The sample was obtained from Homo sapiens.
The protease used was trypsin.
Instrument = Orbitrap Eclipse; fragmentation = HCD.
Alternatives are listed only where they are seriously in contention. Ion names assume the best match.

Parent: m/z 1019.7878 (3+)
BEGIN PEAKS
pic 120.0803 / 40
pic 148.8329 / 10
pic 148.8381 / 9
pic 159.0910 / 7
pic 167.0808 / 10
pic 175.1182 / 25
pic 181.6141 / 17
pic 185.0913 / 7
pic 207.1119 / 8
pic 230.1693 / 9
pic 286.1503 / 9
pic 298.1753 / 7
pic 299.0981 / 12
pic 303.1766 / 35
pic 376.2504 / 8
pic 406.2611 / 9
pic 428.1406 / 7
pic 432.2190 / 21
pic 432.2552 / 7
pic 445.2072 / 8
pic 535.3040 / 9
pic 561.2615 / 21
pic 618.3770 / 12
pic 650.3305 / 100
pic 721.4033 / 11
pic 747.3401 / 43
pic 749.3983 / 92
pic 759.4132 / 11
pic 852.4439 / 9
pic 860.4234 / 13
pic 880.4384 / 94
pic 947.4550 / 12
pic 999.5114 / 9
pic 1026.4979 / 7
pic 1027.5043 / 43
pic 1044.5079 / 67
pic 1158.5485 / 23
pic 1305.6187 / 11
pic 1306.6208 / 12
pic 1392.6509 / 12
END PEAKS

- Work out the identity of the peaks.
  120.0803 [immonium F] | 159.0910 [immonium W] | 167.0808 [internal-PS-H2O] | 175.1182 [y1] | 185.0913 [internal-PS] | 286.1503 [y2-NH3] | 298.1753 [internal-PSL] | 303.1766 [y2] | 406.2611 [b1] | 432.2190 [y3] | 535.3040 [b2] | 561.2615 [y4] | 650.3305 [b3] | 721.4033 [a4] | 747.3401 [y5] | 749.3983 [b4] | 852.4439 [a5] | 860.4234 [y6] | 880.4384 [b5] | 947.4550 [y7] | 999.5114 [a6] | 1026.4979 [y8-H2O] | 1027.5043 [b6] | 1044.5079 [y8] | 1158.5485 [y9] | 1305.6187 [y10] | 1306.6208 [y10 iso1] | 1392.6509 [y11]

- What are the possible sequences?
    (+304.21)-TEDVMFIS(+79.97)DNESFNPSLWEEQR [confident, 98%]